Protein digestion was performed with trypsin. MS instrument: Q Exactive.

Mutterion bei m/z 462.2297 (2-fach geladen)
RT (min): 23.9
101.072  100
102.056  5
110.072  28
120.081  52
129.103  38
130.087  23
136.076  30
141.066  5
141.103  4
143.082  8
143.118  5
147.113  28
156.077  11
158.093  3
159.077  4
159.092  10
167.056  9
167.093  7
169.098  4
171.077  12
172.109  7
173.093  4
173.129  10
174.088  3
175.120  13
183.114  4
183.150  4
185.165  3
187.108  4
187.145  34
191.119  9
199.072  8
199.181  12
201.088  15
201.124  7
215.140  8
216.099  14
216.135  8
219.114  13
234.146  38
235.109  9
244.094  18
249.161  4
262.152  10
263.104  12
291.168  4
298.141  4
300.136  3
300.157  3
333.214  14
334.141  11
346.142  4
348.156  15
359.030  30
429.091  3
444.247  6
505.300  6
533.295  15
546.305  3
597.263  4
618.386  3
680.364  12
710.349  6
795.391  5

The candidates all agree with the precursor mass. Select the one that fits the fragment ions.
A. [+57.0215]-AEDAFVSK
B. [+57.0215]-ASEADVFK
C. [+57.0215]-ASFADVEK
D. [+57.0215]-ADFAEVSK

Option D: [+57.0215]-ADFAEVSK.

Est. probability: 90%
Identified fragments: 101.072 [a1] | 102.056 [Imm-E] | 120.081 [Imm-F] | 129.103 [y1-H2O] | 130.087 [y1-NH3] | 147.113 [y1] | 169.098 [VS-H2O internal] | 173.093 [AE-CO internal] | 187.108 [VS internal] | 191.119 [FA-CO internal] | 201.088 [AE internal] | 216.099 [a2] | 216.135 [y2-H2O] | 219.114 [FA internal] | 234.146 [y2] | 235.109 [DF-CO internal] | 244.094 [b2] | 263.104 [DF internal] | 300.157 [AEV internal] | 333.214 [y3] | 334.141 [DFA internal] | 348.156 [FAE internal] | 444.247 [y4-H2O] | 533.295 [y5] | 680.364 [y6] | 795.391 [y7]